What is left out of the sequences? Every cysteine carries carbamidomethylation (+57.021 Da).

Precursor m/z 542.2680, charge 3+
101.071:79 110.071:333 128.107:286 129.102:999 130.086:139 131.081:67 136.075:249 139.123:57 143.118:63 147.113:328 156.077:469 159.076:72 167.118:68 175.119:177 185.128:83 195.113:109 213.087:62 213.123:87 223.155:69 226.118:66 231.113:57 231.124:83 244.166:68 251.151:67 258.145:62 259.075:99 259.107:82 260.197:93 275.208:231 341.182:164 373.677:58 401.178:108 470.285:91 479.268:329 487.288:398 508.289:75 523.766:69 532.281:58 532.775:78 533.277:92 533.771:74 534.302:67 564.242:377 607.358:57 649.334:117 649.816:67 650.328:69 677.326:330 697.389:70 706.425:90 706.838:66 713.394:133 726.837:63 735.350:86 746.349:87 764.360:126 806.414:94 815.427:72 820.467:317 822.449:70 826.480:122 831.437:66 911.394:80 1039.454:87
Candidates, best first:
#1 RDEYISM(ox)QVPDKK [strong, 90%]
Explained intensity: 45%; Order taken from the database: R1-E3, P10-D11
Peak identities:
101.071 → Imm-Q
129.102 → y1-H2O+
130.086 → y1-NH3+
136.075 → Imm-Y
147.113 → y1+
275.208 → y2+
341.182 → internal PDK
373.677 → b6-H2O++
401.178 → b3+
487.288 → y4+
564.242 → b4+
649.334 → a5+
677.326 → b5+
697.389 → y6-NH3+
746.349 → b6-H2O+
764.360 → b6+
911.394 → b7+
1039.454 → b8+

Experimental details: Organism(s): Prevotella intermedia ATCC 25611 = DSM 20706. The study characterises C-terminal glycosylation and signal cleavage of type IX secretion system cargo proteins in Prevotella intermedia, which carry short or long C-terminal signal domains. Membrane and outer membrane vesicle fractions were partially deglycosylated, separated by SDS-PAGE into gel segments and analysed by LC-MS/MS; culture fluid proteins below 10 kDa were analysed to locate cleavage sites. The sample: strain: ATCC 25611; medium: brain-heart infusion and tryptic soy broth with hemin, vitamin K and cysteine; time: 24 h growth. Digestion was done with trypsin. The data come from Orbitrap Fusion Lumos.